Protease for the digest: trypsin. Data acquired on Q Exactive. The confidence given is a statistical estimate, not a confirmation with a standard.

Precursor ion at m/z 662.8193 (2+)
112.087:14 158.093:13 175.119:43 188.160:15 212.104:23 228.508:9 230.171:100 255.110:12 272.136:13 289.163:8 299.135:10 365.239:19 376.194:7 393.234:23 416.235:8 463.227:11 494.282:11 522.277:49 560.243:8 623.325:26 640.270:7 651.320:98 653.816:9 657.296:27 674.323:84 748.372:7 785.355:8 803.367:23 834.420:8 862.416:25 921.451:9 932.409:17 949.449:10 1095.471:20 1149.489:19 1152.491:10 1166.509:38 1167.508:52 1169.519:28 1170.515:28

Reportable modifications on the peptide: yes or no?
Yes. Reportable: a TMT 6/10/11-plex tag on the N-terminus.

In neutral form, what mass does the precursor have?
1323.624 Da, calculated as (m/z − 1.00728) × 2.

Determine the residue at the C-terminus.
Arginine (R).

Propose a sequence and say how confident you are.
(+229.16)-YEEPNSSNR, high

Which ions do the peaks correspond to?
* 175.119 = y1
* 289.163 = y2
* 376.194 = y3
* 463.227 = y4
* 674.323 = y6
* 803.367 = y7
* 932.409 = y8
* 393.234 = b1
* 522.277 = b2
* 651.320 = b3
* 748.372 = b4
* 862.416 = b5
* 949.449 = b6
* 158.093 = y1-NH3
* 272.136 = y2-NH3
* 560.243 = y5-NH3
* 657.296 = y6-NH3
* 785.355 = y7-H2O
* 365.239 = a1
* 494.282 = a2
* 623.325 = a3
* 834.420 = a5
* 921.451 = a6
* 653.816 = precursor-H2O 2+
* 212.104 = int. PN
* 299.135 = int. PNS
* 112.087 = imm R-NH3
* 230.171 = cleaved tag

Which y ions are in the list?
y1, y2, y3, y4, y6, y7 and y8.

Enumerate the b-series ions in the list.
b1, b2, b3, b4, b5 and b6.

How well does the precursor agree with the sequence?
The calculated m/z is 662.8202, so the error is -1.3 ppm.